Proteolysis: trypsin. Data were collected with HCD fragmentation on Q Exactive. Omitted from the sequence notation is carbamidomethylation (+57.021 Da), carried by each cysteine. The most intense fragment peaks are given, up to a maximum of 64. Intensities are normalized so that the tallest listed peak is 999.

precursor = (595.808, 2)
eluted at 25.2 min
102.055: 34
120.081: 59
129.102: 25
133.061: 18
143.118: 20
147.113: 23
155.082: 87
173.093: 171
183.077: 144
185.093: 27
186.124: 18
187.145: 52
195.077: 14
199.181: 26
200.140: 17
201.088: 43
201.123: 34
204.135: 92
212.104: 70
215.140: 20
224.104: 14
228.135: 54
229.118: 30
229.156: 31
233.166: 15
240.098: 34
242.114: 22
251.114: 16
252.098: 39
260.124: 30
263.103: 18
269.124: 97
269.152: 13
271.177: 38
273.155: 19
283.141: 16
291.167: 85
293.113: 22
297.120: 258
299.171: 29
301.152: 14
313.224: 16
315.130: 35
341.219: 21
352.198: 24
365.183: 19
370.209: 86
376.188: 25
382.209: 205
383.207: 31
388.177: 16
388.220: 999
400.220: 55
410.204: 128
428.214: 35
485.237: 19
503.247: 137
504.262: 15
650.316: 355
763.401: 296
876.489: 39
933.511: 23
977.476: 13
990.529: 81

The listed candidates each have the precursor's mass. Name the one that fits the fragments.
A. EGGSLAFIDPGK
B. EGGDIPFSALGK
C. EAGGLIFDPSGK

Option C, EAGGLIFDPSGK. b and y ions that find a matching peak: 2 for A, 2 for B and 13 for C.

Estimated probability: 99%
Ion assignments: 102.055 (a1), 120.081 (immonium F), 129.102 (y1-H2O), 147.113 (y1), 173.093 (a2), 183.077 (b2-H2O), 185.093 (int PS), 186.124 (y2-H2O), 201.088 (b2), 204.135 (y2), 224.104 (int PSG-H2O), 228.135 (int GGL), 240.098 (b3-H2O), 242.114 (int PSG), 263.103 (int FD), 273.155 (y3-H2O), 291.167 (y3), 297.120 (b4-H2O), 299.171 (int AGGL), 315.130 (b4), 341.219 (int GGLI), 370.209 (y4-H2O), 376.188 (int IFD), 388.220 (y4), 400.220 (a5), 410.204 (b5-H2O), 428.214 (b5), 485.237 (y5-H2O), 503.247 (y5), 650.316 (y6), 763.401 (y7), 876.489 (y8), 933.511 (y9), 990.529 (y10)